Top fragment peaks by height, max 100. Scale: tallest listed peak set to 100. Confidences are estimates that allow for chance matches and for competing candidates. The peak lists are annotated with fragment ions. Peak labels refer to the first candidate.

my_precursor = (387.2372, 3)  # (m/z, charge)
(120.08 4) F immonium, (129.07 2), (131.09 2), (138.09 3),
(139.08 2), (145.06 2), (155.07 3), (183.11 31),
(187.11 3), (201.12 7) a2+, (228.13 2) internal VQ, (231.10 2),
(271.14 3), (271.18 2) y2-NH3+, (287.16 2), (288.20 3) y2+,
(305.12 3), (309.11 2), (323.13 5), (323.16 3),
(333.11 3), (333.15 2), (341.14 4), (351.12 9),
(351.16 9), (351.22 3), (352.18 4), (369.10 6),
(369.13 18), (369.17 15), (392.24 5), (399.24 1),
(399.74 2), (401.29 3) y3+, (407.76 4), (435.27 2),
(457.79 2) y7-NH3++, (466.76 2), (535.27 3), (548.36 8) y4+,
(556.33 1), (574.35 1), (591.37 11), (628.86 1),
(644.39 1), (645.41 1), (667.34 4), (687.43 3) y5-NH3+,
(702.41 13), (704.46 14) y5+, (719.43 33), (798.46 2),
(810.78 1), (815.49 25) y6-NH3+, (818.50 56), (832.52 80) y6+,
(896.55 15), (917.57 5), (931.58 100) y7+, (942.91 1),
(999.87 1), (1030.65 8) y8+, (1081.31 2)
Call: EVVQRFLRL, near certain, 99%
Mods: none
Chemical formula: C53H90N16O13
Monoisotopic mass: 1158.6873 Da
Precursor error: +2.1 ppm
Explained intensity: 46%
Cleavages seen: 7 of 8
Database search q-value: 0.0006
Protein's organism: Homo sapiens
Measured neutral mass: 1158.690 Da
Stretches of unproven order: R8-L9

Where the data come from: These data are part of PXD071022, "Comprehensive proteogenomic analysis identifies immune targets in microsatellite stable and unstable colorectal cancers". Sample from Homo sapiens. Sample details: material: primary tumor tissue (large intestine); clinical group: colorectal adenocarcinoma; extract: HLA class I peptides (W6/32 immunoprecipitation). The peptides went into the measurement without being digested by a protease. Mass spectrometer: Orbitrap Ascend.